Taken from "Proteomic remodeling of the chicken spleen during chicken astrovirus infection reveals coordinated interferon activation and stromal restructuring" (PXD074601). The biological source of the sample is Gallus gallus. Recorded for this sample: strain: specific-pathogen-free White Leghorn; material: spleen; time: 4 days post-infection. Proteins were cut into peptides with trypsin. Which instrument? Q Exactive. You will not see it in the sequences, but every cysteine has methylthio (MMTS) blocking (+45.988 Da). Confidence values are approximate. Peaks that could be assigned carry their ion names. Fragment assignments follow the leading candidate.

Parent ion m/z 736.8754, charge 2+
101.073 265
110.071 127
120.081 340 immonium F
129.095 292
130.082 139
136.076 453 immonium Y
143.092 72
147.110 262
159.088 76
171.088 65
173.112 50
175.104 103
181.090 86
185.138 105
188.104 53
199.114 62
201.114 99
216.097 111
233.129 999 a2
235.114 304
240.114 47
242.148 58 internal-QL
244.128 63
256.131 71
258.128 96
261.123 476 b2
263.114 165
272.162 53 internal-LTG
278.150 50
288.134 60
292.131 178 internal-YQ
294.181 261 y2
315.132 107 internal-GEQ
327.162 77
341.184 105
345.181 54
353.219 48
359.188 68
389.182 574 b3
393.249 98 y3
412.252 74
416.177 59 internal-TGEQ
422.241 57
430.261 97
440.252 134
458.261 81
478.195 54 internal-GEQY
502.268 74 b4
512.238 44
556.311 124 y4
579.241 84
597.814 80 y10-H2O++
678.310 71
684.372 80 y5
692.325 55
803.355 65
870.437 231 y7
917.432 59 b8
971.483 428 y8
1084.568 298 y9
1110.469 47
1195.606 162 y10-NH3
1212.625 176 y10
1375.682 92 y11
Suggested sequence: PYQLTGEQYVFK (99%)
Modifications: none
Elemental formula: C70H101N15O20
Theoretical neutral mass: 1471.7347 Da
Precursor mass error: +1.0 ppm
Share of listed intensity explained: 58%
Cleavages seen: 9 of 11
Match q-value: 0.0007
Source protein: Cathepsin D (CTSD, Q05744)
Protein positions: 334-345
Precursor neutral mass: 1471.736 Da
Stretches of unproven order: G6-E7, F11-K12